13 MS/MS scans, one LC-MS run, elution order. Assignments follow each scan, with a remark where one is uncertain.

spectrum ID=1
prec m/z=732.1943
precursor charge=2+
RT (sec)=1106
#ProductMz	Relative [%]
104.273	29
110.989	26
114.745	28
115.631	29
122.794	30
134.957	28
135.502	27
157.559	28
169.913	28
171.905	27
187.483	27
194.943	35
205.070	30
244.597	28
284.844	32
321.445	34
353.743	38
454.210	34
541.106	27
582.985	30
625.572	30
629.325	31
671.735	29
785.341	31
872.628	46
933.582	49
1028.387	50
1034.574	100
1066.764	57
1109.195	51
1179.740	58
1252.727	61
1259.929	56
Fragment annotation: none made
Candidate peptides: no reliable match
Precursor neutral mass: 1462.374 Da

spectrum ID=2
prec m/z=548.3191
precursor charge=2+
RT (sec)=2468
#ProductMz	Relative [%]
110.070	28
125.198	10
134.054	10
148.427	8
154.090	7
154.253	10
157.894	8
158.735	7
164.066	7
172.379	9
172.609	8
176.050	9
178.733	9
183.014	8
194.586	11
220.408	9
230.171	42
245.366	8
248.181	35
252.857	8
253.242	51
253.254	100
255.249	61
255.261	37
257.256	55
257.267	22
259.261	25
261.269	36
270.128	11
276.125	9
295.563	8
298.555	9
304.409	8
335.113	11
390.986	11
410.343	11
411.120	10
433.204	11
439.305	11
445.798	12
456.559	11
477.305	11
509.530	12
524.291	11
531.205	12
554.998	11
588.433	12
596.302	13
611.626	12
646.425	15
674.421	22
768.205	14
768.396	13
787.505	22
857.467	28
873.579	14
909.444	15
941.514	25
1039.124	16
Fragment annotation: none made
Candidate peptides: no confident match
Precursor neutral mass: 1094.624 Da

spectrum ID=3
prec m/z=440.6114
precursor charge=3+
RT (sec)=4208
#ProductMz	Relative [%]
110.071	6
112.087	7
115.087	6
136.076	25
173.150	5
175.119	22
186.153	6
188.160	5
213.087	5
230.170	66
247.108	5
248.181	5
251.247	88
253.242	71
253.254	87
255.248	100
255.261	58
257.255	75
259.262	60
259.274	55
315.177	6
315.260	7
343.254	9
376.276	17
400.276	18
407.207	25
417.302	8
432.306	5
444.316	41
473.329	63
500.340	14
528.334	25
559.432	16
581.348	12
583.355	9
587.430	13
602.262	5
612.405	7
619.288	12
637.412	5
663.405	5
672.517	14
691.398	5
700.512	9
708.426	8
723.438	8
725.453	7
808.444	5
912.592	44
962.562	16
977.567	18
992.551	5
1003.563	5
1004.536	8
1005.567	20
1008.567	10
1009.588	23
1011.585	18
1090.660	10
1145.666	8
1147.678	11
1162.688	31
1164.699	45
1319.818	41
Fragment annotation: [(376.28, "y1 +K[TMT6plex]"), (473.33, "y2 +P"), (977.57, "y6"), (343.25, "b1 +[TMT6plex]-L"), (400.28, "b2 +G"), (528.33, "b3 +Q"), (691.40, "b4 +Y"), (612.41, "y3-NH3"), (315.26, "a1"), (500.34, "a3"), (663.41, "a4"), (1319.82, "precursor"), (112.09, "immonium R-NH3"), (136.08, "immonium Y"), (230.17, "whole tag")]
Candidate peptides: {"[TMT6plex]-LGQYRPK[TMT6plex]": 0.90}
Chemical formula: C55[13C]8H104N14[15N]2O14
Bond coverage: 6 of 6
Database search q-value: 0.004
From protein: Uncharacterized protein (MGAL_10B008643, A0A8B6CSX2)
Protein positions: 321-327
Precursor neutral mass: 1318.812 Da
Residues whose order the peaks leave open: none

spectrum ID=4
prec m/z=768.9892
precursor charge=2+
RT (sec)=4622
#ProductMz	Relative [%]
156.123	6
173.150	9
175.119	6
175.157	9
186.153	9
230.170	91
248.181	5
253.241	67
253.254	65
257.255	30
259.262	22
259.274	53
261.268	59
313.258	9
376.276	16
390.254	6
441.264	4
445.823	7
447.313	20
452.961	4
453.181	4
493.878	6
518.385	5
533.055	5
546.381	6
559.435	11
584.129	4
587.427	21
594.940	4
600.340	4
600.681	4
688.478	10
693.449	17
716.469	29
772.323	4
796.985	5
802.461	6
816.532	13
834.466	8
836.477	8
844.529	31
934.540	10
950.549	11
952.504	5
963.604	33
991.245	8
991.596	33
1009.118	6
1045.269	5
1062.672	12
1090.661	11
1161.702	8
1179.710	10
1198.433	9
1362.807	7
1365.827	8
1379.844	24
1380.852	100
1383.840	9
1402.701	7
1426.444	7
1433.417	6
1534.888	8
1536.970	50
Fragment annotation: [(376.28, "y1 +K[TMT6plex]"), (447.31, "y2 +A"), (546.38, "y3 +V"), (693.45, "y4 +F"), (950.55, "y6 +EQ"), (587.43, "b1 +[TMT6plex]-K[TMT6plex]"), (716.47, "b2 +E"), (844.53, "b3 +Q"), (991.60, "b4 +F"), (1090.66, "b5 +V"), (1161.70, "b6 +A"), (559.44, "a1"), (688.48, "a2"), (816.53, "a3"), (963.60, "a4"), (1062.67, "a5"), (1536.97, "precursor"), (230.17, "whole tag")]
Candidate peptides: {"[TMT6plex]-K[TMT6plex]EQFVAK[TMT6plex]": 0.85, "anything else": 0.15}
Chemical formula: C63[13C]12H124N13[15N]3O17
Bond coverage: 6 of 6
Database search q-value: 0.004
From protein: Uncharacterized protein (MGAL_10B055462, A0A8B6GZE3)
Protein positions: 354-360
Precursor neutral mass: 1535.964 Da
Residues whose order the peaks leave open: none

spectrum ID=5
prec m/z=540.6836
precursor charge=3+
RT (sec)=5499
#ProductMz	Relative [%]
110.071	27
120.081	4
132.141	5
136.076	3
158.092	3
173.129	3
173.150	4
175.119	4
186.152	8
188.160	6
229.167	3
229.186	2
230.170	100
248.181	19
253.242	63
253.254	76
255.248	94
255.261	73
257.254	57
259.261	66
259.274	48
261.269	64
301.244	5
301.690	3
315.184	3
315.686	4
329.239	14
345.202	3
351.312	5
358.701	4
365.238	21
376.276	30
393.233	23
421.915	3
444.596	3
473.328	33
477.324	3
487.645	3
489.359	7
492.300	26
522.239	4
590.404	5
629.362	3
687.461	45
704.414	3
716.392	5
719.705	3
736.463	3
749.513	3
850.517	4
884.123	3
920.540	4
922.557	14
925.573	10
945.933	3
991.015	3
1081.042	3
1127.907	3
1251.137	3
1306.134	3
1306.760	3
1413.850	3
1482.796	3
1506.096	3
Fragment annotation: none made
Candidate peptides: no reliable match
Precursor neutral mass: 1619.029 Da

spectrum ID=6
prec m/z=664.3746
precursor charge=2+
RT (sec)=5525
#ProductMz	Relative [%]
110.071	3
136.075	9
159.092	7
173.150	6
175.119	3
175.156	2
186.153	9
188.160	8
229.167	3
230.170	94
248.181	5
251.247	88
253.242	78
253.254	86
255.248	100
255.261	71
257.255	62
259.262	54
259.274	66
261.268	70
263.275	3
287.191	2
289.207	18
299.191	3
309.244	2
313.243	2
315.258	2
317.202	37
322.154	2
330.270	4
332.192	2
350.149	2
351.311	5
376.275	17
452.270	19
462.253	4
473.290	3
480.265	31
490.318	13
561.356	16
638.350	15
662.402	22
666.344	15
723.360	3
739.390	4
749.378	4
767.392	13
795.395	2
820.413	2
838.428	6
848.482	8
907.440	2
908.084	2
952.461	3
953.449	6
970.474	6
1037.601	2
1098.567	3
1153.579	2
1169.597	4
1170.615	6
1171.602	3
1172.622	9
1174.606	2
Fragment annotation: [(376.28, "y1 +K[TMT6plex]"), (490.32, "y2 +N"), (561.36, "y3 +A"), (662.40, "y4 +T"), (848.48, "y5 +W"), (317.20, "b1 +[TMT6plex]-S"), (480.27, "b2 +Y"), (666.34, "b3 +W"), (767.39, "b4 +T"), (838.43, "b5 +A"), (473.29, "y2-NH3"), (462.25, "b2-H2O"), (749.38, "b4-H2O"), (820.41, "b5-H2O"), (289.21, "a1"), (452.27, "a2"), (638.35, "a3"), (136.08, "immonium Y"), (159.09, "immonium W"), (230.17, "whole tag")]
Candidate peptides: {"[TMT6plex]-SYWTANK[TMT6plex]": 0.90}
Chemical formula: C56[13C]8H96N12[15N]2O16
Bond coverage: 6 of 6
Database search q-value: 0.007
From protein: Carboxypeptidase D (MGAL_10B083876, A0A8B6FJR5)
Protein positions: 544-550
Precursor neutral mass: 1326.735 Da
Residues whose order the peaks leave open: none

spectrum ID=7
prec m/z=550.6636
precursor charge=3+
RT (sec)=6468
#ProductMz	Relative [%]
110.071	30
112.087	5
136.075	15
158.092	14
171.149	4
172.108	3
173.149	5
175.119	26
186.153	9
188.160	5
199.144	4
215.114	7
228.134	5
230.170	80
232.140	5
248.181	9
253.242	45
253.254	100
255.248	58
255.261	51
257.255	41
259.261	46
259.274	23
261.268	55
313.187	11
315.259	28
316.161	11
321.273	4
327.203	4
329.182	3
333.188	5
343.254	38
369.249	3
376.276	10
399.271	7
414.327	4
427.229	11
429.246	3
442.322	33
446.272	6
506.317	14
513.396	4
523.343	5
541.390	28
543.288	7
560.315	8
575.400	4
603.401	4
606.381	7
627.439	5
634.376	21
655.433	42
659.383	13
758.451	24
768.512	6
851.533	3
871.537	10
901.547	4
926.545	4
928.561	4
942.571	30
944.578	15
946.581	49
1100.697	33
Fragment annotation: none made
Candidate peptides: unknown
Precursor neutral mass: 1648.969 Da

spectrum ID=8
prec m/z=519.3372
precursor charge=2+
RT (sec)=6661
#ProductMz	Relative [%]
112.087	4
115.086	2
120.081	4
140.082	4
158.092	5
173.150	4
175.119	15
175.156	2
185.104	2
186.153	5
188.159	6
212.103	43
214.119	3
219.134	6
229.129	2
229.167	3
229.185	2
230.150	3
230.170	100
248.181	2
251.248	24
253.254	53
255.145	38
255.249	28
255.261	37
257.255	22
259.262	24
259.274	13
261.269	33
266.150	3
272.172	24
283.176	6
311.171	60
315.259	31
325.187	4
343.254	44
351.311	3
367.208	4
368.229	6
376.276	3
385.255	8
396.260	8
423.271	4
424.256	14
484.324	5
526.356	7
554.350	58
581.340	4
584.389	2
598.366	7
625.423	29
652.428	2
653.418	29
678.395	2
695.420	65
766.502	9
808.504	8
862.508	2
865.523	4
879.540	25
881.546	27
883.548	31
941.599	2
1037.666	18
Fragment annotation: [(175.12, "y1 +R"), (272.17, "y2 +P"), (385.26, "y3 +L"), (484.32, "y4 +V"), (598.37, "y5 +N"), (695.42, "y6 +P"), (343.25, "b1 +[TMT6plex]-L"), (554.35, "b3 +PN"), (653.42, "b4 +V"), (766.50, "b5 +L"), (158.09, "y1-NH3"), (255.15, "y2-NH3"), (368.23, "y3-NH3"), (581.34, "y5-NH3"), (678.40, "y6-NH3"), (315.26, "a1"), (526.36, "a3"), (625.42, "a4"), (1037.67, "precursor"), (311.17, "int PNV"), (424.26, "int PNVL"), (112.09, "immonium R-NH3"), (230.17, "whole tag")]
Candidate peptides: {"[TMT6plex]-LPNVLPR": 0.95}
Chemical formula: C45[13C]4H85N12[15N]O11
Bond coverage: 6 of 6
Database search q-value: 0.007
From protein: WAP domain-containing protein (MGAL_10B065560, A0A8B6DAA6)
Protein positions: 53-59
Precursor neutral mass: 1036.660 Da
Residues whose order the peaks leave open: none

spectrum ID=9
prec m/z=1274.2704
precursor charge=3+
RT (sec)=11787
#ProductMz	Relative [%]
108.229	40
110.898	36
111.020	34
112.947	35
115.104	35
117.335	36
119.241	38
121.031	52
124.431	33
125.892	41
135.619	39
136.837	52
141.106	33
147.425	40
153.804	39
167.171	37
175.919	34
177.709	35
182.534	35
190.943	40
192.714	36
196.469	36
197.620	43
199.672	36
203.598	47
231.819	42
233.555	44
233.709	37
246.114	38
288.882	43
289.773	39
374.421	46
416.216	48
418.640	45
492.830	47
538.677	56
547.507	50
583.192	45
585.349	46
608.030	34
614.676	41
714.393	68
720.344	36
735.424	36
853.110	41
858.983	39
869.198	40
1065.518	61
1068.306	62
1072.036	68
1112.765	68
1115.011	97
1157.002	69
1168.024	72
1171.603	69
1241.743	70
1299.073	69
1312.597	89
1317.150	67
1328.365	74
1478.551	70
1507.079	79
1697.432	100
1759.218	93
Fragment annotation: none made
Candidate peptides: no confident match
Precursor neutral mass: 3819.789 Da

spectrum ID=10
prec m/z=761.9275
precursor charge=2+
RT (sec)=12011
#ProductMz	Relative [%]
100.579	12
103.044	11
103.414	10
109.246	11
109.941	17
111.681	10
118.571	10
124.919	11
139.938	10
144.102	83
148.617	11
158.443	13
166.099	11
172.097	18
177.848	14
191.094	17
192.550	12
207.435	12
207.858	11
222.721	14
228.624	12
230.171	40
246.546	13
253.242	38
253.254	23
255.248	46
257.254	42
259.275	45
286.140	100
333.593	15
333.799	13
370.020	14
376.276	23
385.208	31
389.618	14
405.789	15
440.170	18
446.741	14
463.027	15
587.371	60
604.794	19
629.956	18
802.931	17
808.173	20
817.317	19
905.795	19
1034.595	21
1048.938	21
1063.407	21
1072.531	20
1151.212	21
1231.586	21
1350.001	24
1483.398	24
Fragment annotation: none made
Candidate peptides: not identified
Precursor neutral mass: 1521.840 Da

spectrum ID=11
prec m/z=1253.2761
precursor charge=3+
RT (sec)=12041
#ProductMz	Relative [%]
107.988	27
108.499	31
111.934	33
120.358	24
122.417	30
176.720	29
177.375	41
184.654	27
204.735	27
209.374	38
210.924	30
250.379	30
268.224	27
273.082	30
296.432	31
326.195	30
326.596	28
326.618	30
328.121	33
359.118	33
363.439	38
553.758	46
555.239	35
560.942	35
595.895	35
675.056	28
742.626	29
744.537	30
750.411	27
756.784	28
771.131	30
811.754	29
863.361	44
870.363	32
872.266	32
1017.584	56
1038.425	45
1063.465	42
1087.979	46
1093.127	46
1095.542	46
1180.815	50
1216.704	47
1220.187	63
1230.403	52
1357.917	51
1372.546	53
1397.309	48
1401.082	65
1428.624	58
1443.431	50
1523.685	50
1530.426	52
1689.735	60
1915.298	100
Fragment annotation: none made
Candidate peptides: unassigned
Precursor neutral mass: 3756.806 Da

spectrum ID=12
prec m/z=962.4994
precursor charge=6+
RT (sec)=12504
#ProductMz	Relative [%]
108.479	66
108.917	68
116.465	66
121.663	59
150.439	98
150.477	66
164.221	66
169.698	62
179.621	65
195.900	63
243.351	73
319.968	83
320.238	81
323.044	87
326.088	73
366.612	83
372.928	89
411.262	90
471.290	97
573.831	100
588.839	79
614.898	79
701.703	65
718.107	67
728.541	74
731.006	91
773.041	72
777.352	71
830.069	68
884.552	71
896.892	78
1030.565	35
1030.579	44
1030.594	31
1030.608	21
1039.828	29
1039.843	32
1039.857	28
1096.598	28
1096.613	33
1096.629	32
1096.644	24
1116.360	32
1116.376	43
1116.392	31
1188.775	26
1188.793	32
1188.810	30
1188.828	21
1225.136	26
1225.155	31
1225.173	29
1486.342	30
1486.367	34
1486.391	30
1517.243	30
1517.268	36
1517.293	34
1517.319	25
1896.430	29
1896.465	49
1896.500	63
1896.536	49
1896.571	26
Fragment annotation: none made
Candidate peptides: none found
Precursor neutral mass: 5768.953 Da

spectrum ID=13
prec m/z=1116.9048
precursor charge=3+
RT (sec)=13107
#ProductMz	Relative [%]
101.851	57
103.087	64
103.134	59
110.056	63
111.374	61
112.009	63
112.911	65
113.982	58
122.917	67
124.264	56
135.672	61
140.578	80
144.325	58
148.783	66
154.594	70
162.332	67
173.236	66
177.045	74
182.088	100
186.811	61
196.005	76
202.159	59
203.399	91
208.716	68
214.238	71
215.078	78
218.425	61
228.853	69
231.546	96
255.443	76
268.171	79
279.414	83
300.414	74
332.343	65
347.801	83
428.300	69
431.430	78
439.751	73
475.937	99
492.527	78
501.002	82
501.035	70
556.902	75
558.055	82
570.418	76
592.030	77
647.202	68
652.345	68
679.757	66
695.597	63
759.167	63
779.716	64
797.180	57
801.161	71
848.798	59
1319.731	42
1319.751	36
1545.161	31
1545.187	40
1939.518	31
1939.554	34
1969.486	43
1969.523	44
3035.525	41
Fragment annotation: none made
Candidate peptides: no reliable match
Precursor neutral mass: 3347.693 Da

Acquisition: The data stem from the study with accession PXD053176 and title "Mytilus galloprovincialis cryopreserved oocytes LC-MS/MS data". Sampled organism(s): Mytilus galloprovincialis. Sample details: material: oocytes; multiplexed conditions: seawater control, DMSO 1.5 M, ethylene glycol 1.5 M, each cryoprotectant with flash freezing or monitored slow freezing; fraction: 7. The digesting enzyme was trypsin. Run on LTQ Orbitrap Elite.